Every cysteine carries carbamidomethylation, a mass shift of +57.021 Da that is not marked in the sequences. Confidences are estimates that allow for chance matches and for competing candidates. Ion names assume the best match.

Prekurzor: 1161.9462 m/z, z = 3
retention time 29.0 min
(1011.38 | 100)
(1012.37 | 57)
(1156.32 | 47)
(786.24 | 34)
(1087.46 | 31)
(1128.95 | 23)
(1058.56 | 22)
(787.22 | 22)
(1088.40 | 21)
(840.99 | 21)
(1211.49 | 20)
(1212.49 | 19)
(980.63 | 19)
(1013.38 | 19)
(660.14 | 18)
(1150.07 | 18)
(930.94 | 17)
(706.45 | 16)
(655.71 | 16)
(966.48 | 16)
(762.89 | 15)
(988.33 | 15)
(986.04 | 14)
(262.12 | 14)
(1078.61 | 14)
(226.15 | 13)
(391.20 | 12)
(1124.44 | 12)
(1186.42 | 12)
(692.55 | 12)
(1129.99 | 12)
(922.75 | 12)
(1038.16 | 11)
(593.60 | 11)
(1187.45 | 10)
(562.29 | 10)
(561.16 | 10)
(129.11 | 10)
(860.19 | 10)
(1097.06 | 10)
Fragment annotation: 262.12 -> y2 | 561.16 -> y5 | 786.24 -> y7 | 1011.38 -> y9 | 1124.44 -> y10 | 1211.49 -> y11 | 655.71 -> y12²⁺ | 706.45 -> y13²⁺ | 762.89 -> y14²⁺ | 840.99 -> y16²⁺ | 1150.07 -> y22²⁺ | 660.14 -> b6 | 860.19 -> b8 | 988.33 -> b9 | 1186.42 -> b11 | 930.94 -> b18²⁺ | 980.63 -> b19²⁺ | 1078.61 -> b21-H2O²⁺ | 1087.46 -> b21²⁺ or b10 | 1128.95 -> y32³⁺ or b22-NH3²⁺ | 787.22 -> y7 isotope | 1012.37 -> y9 isotope | 1187.45 -> b11 isotope
Top candidate: VPDGYKAEQVVSQLSSDGVLTVSIPKPQAVEDK (near certain, 99%)
Modifications: none
Calculated mass: 3482.8144 Da
Precursor mass error: +0.7 ppm
Explained intensity: 66%
Backbone bonds with an ion: 15 of 32
Protein's organism: Drosophila melanogaster
Order not fixed by the main ion series: V1-K6, A7-E8, S12-D17, P25-K26, P27-Q28, A29-E31, D32-K33

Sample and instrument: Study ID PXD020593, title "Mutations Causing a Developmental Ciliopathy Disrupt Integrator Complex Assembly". Species listed for the study: Drosophila melanogaster and Homo sapiens. Sample conditions: strain: S2. Protease for the digest: trypsin. MS used: Orbitrap Fusion. Fragments were measured at unit resolution, so match them within 0.5 m/z.